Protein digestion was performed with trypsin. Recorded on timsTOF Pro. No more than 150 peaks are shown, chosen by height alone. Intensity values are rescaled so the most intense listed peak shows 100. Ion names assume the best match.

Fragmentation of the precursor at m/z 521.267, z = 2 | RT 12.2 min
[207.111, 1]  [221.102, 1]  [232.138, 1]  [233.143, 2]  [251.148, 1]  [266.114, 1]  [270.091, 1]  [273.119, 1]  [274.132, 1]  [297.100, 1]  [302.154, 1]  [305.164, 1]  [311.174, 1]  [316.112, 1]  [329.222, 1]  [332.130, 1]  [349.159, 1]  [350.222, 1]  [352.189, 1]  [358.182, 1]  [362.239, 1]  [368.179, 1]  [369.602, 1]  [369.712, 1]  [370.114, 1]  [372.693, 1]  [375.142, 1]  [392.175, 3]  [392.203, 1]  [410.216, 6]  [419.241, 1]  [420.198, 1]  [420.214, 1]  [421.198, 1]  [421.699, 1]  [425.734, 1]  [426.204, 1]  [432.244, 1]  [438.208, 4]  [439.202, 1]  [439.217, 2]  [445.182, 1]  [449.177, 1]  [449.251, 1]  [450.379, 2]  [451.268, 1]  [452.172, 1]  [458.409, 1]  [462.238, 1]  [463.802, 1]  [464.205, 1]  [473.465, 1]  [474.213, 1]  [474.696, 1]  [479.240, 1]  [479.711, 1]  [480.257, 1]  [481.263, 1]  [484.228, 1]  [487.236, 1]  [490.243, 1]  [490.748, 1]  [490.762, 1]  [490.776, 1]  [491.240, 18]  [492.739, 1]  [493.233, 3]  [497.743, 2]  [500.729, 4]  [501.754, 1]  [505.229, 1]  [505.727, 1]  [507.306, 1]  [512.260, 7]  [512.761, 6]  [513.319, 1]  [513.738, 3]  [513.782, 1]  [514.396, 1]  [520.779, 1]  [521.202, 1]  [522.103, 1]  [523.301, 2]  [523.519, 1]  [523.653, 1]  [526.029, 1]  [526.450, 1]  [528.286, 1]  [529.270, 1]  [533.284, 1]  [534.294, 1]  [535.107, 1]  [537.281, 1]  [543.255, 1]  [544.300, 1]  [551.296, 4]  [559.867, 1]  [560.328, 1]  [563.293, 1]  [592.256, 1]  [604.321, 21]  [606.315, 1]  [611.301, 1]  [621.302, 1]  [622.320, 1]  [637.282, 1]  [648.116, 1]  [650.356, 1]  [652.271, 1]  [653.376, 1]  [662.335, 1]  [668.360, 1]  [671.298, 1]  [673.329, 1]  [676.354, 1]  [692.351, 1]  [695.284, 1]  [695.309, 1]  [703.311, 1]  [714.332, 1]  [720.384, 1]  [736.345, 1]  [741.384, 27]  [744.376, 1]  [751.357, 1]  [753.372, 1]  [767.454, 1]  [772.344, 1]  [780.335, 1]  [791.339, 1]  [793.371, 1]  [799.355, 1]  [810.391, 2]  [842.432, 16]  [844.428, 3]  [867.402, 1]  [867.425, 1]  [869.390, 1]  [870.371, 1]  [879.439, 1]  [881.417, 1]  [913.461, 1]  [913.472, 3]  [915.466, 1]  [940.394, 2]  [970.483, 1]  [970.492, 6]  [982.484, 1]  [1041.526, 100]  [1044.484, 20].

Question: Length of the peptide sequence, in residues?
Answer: 10 residues.

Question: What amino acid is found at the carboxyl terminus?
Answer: Arginine (R)

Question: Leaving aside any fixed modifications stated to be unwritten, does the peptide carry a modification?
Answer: Yes, report carbamidomethylation on C8.

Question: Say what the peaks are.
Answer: y2 (232.138), int. HLV (350.222), y3-NH3 (375.142), y3 (392.175), a5 (410.216), b5-H2O (420.198), b5 (438.208), int. THLV (451.268), y4-NH3 (474.213), y4 (491.240), precursor-H2O^2 (512.260), precursor-H2O^2 iso1 (512.761), a6 (523.301), b6-H2O (533.284), b6 (551.296), y5 (604.321), b7 (650.356), y6 (741.384), b8 (810.391), y7 (842.432), b9 (867.402), y8 (913.472), y9 (970.492), precursor (1041.526)

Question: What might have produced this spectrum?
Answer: AGATHLVC(+57.02)GR
Match confidence: 99%

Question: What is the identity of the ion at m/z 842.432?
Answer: At m/z 842.432 the ion is y7, which denotes the last 7 residues (THLVCGR), charge 1+.